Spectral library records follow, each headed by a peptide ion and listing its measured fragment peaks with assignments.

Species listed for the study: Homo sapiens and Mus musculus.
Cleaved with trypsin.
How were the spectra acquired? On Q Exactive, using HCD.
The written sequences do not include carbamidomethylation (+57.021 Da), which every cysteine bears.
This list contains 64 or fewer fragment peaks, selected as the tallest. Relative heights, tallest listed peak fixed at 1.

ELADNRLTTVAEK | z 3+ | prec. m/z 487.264
101.071 0.238
102.055 0.251 <a1>
110.071 0.209
120.081 0.162
129.066 0.192
129.102 0.543 <y1-H2O>
130.065 0.542
130.086 0.180 <y1-NH3>
132.081 0.236
136.076 0.179
141.066 0.085
147.113 0.382 <y1>
158.092 0.146
159.092 0.769
171.149 0.360
173.127 0.073
175.119 0.635
185.164 0.079
187.086 0.087
197.128 0.578
199.144 0.296
199.180 0.692
200.142 0.068
201.123 0.194
215.138 0.354 <a2>
225.123 0.179 <b2-H2O>
227.175 0.208
240.098 0.088
258.144 0.150 <y2-H2O>
260.198 0.070
276.159 0.068 <y2>
347.191 0.204 <y3>
359.169 0.671
359.240 0.179
373.166 0.271
473.284 0.485
516.297 0.348 <y9++>
523.227 0.160
531.250 0.185
541.248 0.083
546.928 0.178
547.252 0.137
559.246 0.624
568.593 0.254
573.811 0.311 <y10++>
580.824 0.081
588.309 1.000
609.327 0.830 <y11++>
619.302 0.245
621.327 0.089
629.836 0.098
630.341 0.427 <y6-H2O>
644.277 0.068
648.354 0.093 <y6>
679.877 0.089
681.330 0.095 <b6-H2O>
699.343 0.473 <b6>
716.365 0.359
717.338 0.198
744.328 0.165
745.324 0.476
748.345 0.880
774.447 0.072
861.429 0.201
Conf.: almost certain, 99%

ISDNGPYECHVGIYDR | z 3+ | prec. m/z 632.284
136.075 0.084 <immonium Y>
147.112 0.195
155.081 0.054 <internal GP>
173.128 0.353 <a2>
175.119 0.498 <y1>
201.123 0.260 <b2>
216.098 0.503
224.103 0.056
233.128 0.087
242.114 0.062
259.177 0.056
260.199 0.054
287.134 0.098
290.145 0.060 <y2>
313.150 0.090
361.244 0.244
371.154 0.106
374.132 0.075 <internal SDNG>
381.213 0.063
390.167 0.061 <internal PYE>
399.150 0.060
420.733 0.224
453.207 0.312 <y3>
460.315 0.062
502.202 0.060
574.764 0.089 <y9++>
590.668 0.062
623.312 1.000 <y5>
624.808 0.073
656.801 0.065
704.815 0.526 <y11++>
722.372 0.357 <y6>
723.390 0.094
724.823 0.066
733.327 0.567 <y12++>
733.832 0.590 <y12++ 13C>
773.330 0.066
773.832 0.088
781.839 0.203 <y13-NH3++>
790.348 0.254 <y13++>
839.848 0.114
840.459 0.874
847.869 0.120 <y14++>
848.363 0.209 <y14++ 13C>
850.469 0.424
859.435 0.308 <y7>
882.872 0.324 <y15-NH3++>
891.377 0.420 <y15++>
891.881 0.580 <y15++ 13C>
894.499 0.079
979.514 0.426
1019.474 0.369 <y8>
1050.545 0.539
1148.522 0.188 <y9>
1175.554 0.077
Conf.: almost certain, 99%